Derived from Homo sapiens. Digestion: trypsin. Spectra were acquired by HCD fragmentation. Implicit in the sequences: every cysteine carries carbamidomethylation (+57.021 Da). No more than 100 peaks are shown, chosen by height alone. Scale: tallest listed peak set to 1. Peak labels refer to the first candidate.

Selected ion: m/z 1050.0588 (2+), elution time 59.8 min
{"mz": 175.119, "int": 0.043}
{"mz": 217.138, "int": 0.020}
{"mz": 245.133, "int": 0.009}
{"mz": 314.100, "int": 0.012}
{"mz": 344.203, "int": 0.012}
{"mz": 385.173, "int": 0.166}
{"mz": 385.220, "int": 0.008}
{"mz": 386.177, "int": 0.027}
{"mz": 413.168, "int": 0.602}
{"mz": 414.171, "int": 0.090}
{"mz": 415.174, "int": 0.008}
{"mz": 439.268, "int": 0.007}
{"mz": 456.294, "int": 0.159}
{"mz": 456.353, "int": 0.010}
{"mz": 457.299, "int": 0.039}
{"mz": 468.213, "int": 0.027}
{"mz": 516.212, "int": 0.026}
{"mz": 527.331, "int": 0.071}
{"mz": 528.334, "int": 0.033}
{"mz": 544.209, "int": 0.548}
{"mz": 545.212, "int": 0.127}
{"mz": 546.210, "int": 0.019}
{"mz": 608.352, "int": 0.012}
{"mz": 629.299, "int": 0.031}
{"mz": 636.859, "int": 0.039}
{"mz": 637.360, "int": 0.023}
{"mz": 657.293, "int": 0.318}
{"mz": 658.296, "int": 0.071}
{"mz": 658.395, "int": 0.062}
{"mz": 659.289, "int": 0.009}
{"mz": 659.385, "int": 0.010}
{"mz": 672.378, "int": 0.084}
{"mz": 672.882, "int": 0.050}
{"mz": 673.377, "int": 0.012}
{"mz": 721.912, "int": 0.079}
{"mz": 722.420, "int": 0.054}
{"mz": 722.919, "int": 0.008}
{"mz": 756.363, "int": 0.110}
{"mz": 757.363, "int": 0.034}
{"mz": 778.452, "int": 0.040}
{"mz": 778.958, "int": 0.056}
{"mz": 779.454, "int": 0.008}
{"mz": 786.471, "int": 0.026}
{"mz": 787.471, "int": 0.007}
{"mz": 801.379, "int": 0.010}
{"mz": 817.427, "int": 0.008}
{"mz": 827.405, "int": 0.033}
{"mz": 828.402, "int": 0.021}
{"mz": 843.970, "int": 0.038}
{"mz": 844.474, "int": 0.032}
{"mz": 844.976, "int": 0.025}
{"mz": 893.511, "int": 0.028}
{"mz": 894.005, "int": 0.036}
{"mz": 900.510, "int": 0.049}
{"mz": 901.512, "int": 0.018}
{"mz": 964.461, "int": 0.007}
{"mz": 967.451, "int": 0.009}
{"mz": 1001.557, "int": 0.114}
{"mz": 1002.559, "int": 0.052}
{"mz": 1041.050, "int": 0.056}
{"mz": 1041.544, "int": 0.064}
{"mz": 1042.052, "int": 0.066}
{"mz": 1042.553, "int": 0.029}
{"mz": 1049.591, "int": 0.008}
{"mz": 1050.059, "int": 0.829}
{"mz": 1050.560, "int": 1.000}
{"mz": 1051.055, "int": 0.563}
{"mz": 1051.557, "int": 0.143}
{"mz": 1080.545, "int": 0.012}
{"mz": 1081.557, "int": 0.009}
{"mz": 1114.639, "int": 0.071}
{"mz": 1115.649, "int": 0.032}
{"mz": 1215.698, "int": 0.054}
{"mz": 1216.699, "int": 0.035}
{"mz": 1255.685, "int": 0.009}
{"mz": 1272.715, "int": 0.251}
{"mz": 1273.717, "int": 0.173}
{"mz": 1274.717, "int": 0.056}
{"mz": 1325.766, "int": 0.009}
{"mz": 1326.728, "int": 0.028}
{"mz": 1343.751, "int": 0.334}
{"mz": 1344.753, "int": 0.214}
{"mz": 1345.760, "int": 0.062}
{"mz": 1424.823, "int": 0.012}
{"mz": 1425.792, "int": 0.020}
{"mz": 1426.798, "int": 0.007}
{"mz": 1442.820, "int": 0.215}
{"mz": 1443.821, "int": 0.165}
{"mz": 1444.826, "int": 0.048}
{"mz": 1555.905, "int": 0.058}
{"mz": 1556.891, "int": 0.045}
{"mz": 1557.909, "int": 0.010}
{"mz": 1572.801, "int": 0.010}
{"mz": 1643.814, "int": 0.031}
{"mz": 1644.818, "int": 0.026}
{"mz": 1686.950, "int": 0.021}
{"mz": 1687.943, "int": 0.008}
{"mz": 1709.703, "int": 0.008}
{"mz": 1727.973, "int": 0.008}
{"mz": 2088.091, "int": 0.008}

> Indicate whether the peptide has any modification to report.
Yes. The peptide carries the following: cyclisation to pyroglutamate on the N-terminus.

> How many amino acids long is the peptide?
Number of residues: 20.

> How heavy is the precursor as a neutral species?
Take the m/z, subtract 1.00728, multiply what remains by 2, and you get 2098.103 Da.

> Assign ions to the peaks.
y(1) +R (175.119); y(4) +PAL (456.294); y(5) +A (527.331); y(7) +KM (786.471); y(8) +N (900.510); y(9) +T (1001.557); y(10) +L (1114.639); y(11) +T (1215.698); y(11)++ (608.352); y(12) +G (1272.715); y(12)++ (636.859); y(13) +A (1343.751); y(13)++ (672.378); y(14) +V (1442.820); y(14)++ (721.912); y(15) +I (1555.905); y(15)++ (778.452); y(16) +M (1686.950); y(16)++ (843.970); y(17)++ +V (893.511); b(3) +(pyro)-QSD (314.100); b(4) +V (413.168); b(5) +M (544.209); b(6) +I (657.293); b(7) +V (756.363); b(8) +A (827.405); b(16) (1643.814); y(4)-NH3 (439.268); y(12)-NH3 (1255.685); y(13)-NH3 (1326.728); y(14)-H2O (1424.823); y(14)-NH3 (1425.792); b(10)-H2O (967.451); b(11)-H2O (1080.545); a(4) (385.173); a(5) (516.212); a(6) (629.299); p-H2O++ (1041.050); p++ (1050.059); internal MI-CO (217.138); internal MI (245.133); internal VMI (344.203); a(4) isotope (386.177); b(4) isotope (414.171); b(4) 2nd isotope (415.174); y(4) isotope (457.299); y(5) isotope (528.334); b(5) isotope (545.212); y(12)++ isotope (637.360); b(6) isotope (658.296); y(13)++ isotope (672.882); y(14)++ isotope (722.420); y(14)++ 2nd isotope (722.919); b(7) isotope (757.363); y(15)++ isotope (778.958); y(15)++ 2nd isotope (779.454); y(7) isotope (787.471); b(8) isotope (828.402); y(16)++ isotope (844.474); y(16)++ 2nd isotope (844.976); y(17)++ isotope (894.005); y(8) isotope (901.512); y(9) isotope (1002.559); p-H2O++ isotope (1041.544); p-H2O++ 2nd isotope (1042.052); p-H2O++ 3rd isotope (1042.553); p++ isotope (1050.560); p++ 2nd isotope (1051.055); p++ 3rd isotope (1051.557); b(11)-H2O isotope (1081.557); y(10) isotope (1115.649); y(11) isotope (1216.699); y(12) isotope (1273.717); y(12) 2nd isotope (1274.717); y(13) isotope (1344.753); y(13) 2nd isotope (1345.760); y(14)-NH3 isotope (1426.798); y(14) isotope (1443.821); y(14) 2nd isotope (1444.826); b(16) isotope (1644.818); y(16) isotope (1687.943)

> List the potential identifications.
(pyro)-QSDVMIVAGTLTNKMAPALR (99%)

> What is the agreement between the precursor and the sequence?
The calculated m/z equals 1050.0530; accordingly, the error equals +5.5 ppm.

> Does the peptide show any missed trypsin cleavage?
The sequence shows 1: after K14.